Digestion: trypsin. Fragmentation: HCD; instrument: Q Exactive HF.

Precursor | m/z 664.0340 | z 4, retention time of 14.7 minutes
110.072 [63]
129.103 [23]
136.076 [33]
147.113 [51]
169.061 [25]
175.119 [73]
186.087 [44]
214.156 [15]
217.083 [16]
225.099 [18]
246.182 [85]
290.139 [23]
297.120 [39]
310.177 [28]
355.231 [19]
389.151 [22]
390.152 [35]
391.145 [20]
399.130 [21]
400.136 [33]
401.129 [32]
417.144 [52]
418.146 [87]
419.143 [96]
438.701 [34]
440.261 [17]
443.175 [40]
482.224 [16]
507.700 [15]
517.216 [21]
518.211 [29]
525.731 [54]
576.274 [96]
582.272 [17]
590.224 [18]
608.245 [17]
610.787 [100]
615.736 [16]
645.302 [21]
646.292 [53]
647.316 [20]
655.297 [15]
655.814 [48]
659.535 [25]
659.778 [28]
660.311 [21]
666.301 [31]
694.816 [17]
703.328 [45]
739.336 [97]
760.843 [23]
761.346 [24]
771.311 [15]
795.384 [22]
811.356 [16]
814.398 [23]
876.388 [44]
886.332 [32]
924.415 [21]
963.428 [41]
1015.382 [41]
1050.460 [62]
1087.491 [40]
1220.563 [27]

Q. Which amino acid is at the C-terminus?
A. Arginine (R)

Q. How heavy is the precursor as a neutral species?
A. 2652.107 Da, where the mass equals 4 times (m/z − 1.00728).

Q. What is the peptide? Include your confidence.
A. QGQSSHYDETDGQGLSSHYGQTDR
How sure: high
Alternative assignments: n/a

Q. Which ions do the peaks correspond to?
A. 110.072 imm H, 136.076 imm Y, 169.061 b2-NH3, 175.119 y1, 186.087 b2, 217.083 internal TD, 225.099 internal SH, 297.120 b3-NH3, 438.701 y7²⁺, 443.175 b8-H2O²⁺, 482.224 y8²⁺, 507.700 b9-H2O²⁺, 517.216 y9-NH3²⁺, 525.731 y9²⁺, 576.274 y5, 582.272 y10²⁺, 608.245 b6-NH3, 610.787 y11²⁺, 615.736 b11-H2O²⁺, 659.535 precursor-H2O⁴⁺, 659.778 precursor-NH3⁴⁺, 666.301 y12-NH3²⁺, 694.816 y13-NH3²⁺, 703.328 y13²⁺, 739.336 y6, 760.843 y14²⁺, 761.346 y14²⁺ 13C, 771.311 b7-NH3, 811.356 y15²⁺, 876.388 y7, 886.332 b8-NH3, 963.428 y8, 1015.382 b9-NH3, 1050.460 y9, 1220.563 y11